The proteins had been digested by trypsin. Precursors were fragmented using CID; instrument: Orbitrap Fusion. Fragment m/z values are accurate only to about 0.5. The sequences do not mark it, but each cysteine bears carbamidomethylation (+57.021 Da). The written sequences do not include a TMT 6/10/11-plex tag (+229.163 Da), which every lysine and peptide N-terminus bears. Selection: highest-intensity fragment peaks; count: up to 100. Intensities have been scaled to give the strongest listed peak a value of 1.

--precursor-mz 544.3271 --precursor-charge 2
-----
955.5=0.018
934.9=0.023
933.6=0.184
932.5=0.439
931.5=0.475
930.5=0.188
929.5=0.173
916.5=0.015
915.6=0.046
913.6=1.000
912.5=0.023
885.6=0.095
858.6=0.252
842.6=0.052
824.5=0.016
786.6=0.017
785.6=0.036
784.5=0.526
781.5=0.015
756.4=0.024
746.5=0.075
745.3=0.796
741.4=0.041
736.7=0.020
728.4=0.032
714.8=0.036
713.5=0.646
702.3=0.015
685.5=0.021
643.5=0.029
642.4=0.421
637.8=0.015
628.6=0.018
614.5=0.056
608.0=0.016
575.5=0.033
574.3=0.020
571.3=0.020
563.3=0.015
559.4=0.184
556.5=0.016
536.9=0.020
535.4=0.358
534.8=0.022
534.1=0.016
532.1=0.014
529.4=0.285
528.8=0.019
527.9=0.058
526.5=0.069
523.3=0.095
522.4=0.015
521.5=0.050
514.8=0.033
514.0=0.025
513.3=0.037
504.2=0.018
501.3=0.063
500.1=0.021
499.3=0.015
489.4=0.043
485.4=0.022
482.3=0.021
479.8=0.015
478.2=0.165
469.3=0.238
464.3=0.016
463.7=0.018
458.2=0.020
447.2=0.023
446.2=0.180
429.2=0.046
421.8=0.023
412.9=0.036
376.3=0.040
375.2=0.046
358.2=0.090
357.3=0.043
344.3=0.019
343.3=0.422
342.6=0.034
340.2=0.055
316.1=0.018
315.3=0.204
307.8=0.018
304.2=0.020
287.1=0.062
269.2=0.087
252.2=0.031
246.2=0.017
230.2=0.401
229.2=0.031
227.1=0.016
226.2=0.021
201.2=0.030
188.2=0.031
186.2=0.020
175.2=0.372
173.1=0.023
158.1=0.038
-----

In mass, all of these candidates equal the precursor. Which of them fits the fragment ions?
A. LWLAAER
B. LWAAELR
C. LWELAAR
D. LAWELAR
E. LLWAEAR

LWLAAER, choice A. A count of matched b and y ions gives 12 for A, 6 for B, 8 for C, 6 for D and 10 for E.

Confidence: 99%
Assigned peaks:
158.1  y1-NH3
175.2  y1
304.2  y2
315.3  a1
343.3  b1
357.3  y3-H2O
358.2  y3-NH3
375.2  y3
446.2  y4
447.2  y4 isotope
501.3  a2
529.4  b2
535.4  p-H2O++
559.4  y5
614.5  a3
642.4  b3
643.5  b3 isotope
713.5  b4
728.4  y6-NH3
745.3  y6
746.5  y6 isotope
784.5  b5
785.6  b5 isotope
885.6  a6
913.6  b6